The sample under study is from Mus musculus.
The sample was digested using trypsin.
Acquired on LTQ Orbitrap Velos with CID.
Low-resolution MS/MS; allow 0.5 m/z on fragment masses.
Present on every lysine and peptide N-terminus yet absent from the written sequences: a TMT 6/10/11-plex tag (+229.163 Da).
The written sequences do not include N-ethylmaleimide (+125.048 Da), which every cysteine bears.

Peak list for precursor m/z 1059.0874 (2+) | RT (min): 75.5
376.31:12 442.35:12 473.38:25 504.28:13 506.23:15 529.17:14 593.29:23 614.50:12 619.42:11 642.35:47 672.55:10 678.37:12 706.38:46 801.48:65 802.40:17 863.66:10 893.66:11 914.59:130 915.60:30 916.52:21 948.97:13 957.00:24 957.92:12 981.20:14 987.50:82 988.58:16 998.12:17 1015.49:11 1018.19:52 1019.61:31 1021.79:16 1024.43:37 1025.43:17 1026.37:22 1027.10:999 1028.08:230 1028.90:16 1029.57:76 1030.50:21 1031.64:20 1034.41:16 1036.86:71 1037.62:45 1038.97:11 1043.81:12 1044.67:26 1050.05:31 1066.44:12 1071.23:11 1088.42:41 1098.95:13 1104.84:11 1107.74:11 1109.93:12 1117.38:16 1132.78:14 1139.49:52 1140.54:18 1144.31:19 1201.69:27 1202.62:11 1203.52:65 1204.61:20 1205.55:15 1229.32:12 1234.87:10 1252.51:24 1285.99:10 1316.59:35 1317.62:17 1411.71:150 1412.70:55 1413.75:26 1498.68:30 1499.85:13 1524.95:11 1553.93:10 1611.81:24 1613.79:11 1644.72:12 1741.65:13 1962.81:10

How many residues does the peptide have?
Length: 15 residues.

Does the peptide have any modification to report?
Yes (oxidation on M1).

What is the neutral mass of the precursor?
The value is 2116.160 Da, the product of (m/z − 1.00728) and 2.

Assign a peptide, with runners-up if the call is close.
M(ox)ESLPLGDDLPSLQK (confident)

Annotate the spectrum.
593.29 (b3), 706.38 (b4), 801.48 (y5), 802.40 (y5 iso1), 914.59 (y6), 915.60 (y6 iso1), 916.52 (b6), 1029.57 (y7), 1030.50 (y7 iso1), 1050.05 (precursor-H2O++), 1088.42 (b8), 1201.69 (y9), 1202.62 (y9 iso1), 1203.52 (b9), 1204.61 (b9 iso1), 1316.59 (b10), 1317.62 (b10 iso1), 1411.71 (y11), 1412.70 (y11 iso1), 1611.81 (y13)